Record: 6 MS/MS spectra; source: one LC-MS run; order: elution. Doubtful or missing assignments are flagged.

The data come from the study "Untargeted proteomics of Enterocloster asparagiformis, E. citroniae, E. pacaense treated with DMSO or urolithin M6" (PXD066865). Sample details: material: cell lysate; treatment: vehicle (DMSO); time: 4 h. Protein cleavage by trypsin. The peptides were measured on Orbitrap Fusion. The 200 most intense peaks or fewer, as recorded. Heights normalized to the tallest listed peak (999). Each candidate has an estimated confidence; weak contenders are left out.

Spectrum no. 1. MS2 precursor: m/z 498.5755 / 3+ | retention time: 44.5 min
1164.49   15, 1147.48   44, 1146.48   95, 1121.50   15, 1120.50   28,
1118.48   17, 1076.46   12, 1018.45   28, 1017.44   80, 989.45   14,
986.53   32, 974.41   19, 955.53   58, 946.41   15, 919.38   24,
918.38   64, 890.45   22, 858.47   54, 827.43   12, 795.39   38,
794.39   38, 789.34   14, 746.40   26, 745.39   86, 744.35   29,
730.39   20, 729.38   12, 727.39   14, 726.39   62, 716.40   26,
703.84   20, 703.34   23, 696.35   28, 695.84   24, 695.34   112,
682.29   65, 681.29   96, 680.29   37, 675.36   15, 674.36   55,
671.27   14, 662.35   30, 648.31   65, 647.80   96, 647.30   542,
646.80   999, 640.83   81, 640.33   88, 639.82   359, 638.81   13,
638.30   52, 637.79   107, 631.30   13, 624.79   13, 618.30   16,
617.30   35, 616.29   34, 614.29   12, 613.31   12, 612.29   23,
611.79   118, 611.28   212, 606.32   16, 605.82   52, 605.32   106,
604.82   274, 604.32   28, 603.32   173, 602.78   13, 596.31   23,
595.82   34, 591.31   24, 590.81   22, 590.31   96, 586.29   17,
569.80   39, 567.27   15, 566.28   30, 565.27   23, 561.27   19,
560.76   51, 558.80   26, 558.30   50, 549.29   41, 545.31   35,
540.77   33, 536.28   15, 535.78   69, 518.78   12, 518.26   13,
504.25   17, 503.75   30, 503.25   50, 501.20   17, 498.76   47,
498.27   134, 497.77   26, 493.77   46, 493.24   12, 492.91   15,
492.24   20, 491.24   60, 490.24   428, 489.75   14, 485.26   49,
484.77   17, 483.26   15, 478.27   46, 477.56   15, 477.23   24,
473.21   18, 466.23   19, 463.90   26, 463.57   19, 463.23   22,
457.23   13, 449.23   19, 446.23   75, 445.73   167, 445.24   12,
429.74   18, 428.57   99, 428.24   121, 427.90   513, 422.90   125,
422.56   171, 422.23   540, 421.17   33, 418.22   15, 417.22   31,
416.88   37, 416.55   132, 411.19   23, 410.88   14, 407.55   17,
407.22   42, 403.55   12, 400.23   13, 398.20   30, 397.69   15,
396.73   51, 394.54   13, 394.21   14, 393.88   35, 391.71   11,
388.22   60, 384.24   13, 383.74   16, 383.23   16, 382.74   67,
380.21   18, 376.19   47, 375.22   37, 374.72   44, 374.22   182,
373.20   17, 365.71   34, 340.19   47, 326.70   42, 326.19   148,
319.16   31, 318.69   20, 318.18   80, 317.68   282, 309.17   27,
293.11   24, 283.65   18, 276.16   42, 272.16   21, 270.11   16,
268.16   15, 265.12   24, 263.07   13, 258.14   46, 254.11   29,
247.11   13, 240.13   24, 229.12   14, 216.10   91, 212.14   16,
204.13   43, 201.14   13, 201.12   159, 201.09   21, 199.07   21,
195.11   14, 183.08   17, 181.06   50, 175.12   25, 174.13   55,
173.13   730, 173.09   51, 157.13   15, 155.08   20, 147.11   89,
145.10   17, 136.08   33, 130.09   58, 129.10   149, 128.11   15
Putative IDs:
1. SLATDDTREEVEK selected as M+1, confident, 99%
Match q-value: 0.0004
Assigned peaks:
147.11  y1
276.16  y2
890.45  y7
445.73  y7^2
503.25  y8^2
1120.50  y9
560.76  y9^2
611.28  y10^2
646.80  y11^2
703.34  y12^2
201.12  b2
272.16  b3
989.45  b9
129.10  y1-H2O
130.09  y1-NH3
258.14  y2-H2O
616.29  y5-NH3
637.79  y11-H2O^2
173.13  a2
174.13  a2 M+1
446.23  y7^2 M+1
503.75  y8^2 M+1
561.27  y9^2 M+1
611.79  y10^2 M+1
612.29  y10^2 M+2
638.30  y11-H2O^2 M+1
647.30  y11^2 M+1
647.80  y11^2 M+2
648.31  y11^2 M+3
703.84  y12^2 M+1
1121.50  y9 M+1

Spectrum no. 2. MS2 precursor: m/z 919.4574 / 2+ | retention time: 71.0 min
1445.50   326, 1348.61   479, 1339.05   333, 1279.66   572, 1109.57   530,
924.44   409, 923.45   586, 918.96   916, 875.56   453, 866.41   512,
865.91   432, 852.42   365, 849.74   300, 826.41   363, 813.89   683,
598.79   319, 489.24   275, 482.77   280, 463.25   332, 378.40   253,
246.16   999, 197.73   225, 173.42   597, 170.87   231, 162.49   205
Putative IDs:
1. WKDEGIK[+58.0055]ATYVGADAR, tentative, 40%
2. anything else, tentative, 60%
Assigned peaks:
246.16  y2
489.24  y5
852.42  y8
923.45  y9
1109.57  y10
1279.66  y12
826.41  y15^2

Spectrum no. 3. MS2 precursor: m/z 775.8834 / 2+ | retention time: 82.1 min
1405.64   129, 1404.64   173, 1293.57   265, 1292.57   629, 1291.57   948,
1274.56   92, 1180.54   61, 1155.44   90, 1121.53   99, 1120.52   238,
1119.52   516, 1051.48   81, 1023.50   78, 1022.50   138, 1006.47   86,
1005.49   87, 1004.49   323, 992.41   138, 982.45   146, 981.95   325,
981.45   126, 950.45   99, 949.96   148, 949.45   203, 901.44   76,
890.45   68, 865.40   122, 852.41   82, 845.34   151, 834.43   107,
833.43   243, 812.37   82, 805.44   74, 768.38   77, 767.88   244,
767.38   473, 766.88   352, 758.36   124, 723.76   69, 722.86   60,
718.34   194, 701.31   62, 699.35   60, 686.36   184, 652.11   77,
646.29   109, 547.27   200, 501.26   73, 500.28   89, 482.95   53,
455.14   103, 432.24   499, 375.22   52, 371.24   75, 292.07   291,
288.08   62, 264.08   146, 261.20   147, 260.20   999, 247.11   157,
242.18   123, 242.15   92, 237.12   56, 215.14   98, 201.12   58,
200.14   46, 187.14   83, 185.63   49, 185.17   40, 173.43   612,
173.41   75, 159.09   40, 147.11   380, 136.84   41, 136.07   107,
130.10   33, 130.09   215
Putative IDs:
1. LTREWFGNN[+0.9840]GDLK, confident, 99%
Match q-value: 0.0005
Assigned peaks:
147.11  y1
260.20  y2
375.22  y3
432.24  y4
547.27  y5
718.34  y7
865.40  y8
1051.48  y9
1180.54  y10
215.14  b2
371.24  b3
500.28  b4
686.36  b5
833.43  b6
890.45  b7
1004.49  b8
1119.52  b9
1291.57  b11
646.29  b11^2
1404.64  b12
130.09  y1-NH3
242.18  y2-H2O
701.31  y7-NH3
1274.56  b11-NH3
187.14  a2
766.88  prec-H2O^2
767.38  prec-NH3^2
288.08  internal-N[+0.9840]GD
159.09  immonium W
261.20  y2 M+1
767.88  prec-NH3^2 M+1
768.38  prec-NH3^2 M+2
834.43  b6 M+1
1005.49  b8 M+1
1120.52  b9 M+1
1121.53  b9 M+2
1292.57  b11 M+1
1293.57  b11 M+2
1405.64  b12 M+1

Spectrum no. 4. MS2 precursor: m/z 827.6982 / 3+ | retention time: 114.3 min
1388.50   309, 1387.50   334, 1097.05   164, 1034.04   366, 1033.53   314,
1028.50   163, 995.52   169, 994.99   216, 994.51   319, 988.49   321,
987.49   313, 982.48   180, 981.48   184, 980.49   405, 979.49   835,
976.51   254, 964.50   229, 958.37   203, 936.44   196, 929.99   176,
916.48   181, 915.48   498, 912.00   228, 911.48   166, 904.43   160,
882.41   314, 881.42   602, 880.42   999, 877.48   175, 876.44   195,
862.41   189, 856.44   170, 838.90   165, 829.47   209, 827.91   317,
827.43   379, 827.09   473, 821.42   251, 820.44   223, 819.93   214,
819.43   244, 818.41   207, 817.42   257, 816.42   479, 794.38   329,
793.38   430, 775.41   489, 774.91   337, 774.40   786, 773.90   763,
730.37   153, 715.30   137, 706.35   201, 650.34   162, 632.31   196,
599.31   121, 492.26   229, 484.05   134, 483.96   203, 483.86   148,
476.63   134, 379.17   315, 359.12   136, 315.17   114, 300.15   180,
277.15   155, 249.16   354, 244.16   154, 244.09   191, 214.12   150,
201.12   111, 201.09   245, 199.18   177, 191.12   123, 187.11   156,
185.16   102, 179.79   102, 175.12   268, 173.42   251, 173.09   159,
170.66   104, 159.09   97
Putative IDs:
1. AAAC[+58.0055]ESFGYNEDAIVSSDVIGM[+15.9949]R selected as M+2, fairly confident, 90%
Assigned peaks:
175.12  y1
379.17  y3
492.26  y4
706.35  y6
793.38  y7
880.42  y8
979.49  y9
214.12  b3
958.37  b9
1387.50  b13
816.42  y8-CH4SO
862.41  y8-H2O
300.15  internal-DAI
794.38  y7 M+1
817.42  y8-CH4SO M+1
881.42  y8 M+1
980.49  y9 M+1
1388.50  b13 M+1

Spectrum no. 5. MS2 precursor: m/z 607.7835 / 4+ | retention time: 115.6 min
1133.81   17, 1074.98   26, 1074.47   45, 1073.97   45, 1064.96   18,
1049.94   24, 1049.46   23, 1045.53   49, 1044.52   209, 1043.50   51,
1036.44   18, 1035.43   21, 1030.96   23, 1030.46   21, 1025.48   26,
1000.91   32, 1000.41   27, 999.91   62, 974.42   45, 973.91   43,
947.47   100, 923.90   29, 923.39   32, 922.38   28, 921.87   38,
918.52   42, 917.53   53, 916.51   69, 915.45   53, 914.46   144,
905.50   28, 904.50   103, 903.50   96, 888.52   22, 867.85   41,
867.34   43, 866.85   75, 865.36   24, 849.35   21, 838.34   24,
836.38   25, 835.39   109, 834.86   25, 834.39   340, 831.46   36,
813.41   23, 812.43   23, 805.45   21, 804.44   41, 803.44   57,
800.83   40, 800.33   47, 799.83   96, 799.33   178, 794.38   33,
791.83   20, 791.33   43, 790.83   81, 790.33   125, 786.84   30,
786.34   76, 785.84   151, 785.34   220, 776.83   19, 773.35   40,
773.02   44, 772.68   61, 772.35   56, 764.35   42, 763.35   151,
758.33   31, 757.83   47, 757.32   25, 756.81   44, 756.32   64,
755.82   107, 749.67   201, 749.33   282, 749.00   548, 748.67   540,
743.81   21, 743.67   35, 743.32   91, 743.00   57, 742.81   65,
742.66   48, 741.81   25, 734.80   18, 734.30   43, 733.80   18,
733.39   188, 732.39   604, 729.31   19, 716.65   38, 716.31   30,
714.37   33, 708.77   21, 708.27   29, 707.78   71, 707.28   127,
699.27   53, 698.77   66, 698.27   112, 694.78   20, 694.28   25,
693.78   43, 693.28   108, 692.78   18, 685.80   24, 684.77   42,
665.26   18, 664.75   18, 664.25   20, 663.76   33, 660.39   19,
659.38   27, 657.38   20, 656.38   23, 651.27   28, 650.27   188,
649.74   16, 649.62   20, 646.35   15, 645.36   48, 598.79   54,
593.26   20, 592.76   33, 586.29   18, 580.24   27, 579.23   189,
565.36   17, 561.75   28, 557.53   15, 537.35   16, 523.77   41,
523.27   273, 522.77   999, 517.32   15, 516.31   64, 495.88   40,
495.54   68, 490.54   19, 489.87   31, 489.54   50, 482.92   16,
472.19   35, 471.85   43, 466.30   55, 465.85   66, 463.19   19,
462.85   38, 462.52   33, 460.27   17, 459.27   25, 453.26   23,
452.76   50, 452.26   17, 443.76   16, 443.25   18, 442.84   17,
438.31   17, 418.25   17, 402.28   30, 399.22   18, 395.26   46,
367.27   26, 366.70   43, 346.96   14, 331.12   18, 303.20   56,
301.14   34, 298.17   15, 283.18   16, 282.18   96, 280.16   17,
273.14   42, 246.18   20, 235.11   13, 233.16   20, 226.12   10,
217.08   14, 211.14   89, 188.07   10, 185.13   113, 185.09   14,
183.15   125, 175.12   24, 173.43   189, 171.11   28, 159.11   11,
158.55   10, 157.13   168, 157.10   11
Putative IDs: no confident match

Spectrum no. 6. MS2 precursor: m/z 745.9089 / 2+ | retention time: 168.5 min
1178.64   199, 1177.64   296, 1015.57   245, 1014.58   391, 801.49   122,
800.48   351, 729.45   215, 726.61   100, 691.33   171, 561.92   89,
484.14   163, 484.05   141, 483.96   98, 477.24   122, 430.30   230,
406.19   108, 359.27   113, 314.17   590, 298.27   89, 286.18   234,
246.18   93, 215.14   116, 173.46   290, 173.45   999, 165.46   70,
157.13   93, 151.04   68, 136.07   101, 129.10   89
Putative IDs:
1. [+27.9949]-TALYDVADAIALVK, fairly confident, 90%
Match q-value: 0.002
Assigned peaks:
246.18  y2
359.27  y3
430.30  y4
729.45  y7
800.48  y8
1014.58  y10
1177.64  y11
314.17  b3
477.24  b4
691.33  b6
129.10  y1-H2O
286.18  a3
136.07  immonium Y
801.49  y8 M+1
1178.64  y11 M+1